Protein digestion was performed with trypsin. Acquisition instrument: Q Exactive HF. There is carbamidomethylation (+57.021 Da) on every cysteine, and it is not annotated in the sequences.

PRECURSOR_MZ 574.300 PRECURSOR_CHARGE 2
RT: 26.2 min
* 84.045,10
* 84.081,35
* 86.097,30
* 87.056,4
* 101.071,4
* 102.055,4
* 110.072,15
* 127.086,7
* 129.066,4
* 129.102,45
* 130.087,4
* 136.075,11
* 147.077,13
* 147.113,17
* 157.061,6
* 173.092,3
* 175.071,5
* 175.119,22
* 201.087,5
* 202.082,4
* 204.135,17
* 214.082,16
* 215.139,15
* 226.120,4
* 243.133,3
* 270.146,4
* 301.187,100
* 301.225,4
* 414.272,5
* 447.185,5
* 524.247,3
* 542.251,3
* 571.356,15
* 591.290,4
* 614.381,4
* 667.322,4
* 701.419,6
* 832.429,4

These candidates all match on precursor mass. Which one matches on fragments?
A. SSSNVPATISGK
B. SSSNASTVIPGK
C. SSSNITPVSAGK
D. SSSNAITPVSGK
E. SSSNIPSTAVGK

Candidate B, SSSNASTVIPGK. Looking at matched b and y ions, we get 3 for A, 7 for B, 3 for C, 5 for D and 3 for E.

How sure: 0.99
Identified fragments:
y_1+ 147.113
y_2+ 204.135
y_3+ 301.187
y_4+ 414.272
y_7+ 701.419
b_2+ 175.071
b_5+ 447.185
y_1-H2O+ 129.102
y_1-NH3+ 130.087
b_2-H2O+ 157.061
a_2+ 147.077
int(SN) 202.082
imm(K-NH3) 84.081
imm(L/I) 86.097
imm(N) 87.056